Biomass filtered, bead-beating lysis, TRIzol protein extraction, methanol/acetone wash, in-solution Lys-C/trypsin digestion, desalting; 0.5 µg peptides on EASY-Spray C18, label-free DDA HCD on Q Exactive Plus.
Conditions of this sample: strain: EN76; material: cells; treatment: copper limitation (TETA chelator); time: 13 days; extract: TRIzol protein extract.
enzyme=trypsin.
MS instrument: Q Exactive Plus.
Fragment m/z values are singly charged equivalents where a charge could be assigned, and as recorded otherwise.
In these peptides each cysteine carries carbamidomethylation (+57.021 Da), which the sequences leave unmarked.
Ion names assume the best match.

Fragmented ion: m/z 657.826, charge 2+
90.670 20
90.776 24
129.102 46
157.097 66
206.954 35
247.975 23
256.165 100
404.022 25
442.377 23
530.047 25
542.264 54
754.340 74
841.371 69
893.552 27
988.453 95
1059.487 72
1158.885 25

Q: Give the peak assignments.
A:
542.264,y4
754.340,y6
841.371,y7
988.453,y8
1059.487,y9
157.097,b2
256.165,b3
129.102,a2

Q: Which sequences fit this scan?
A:
1. GVVAFSPDHETR - 99%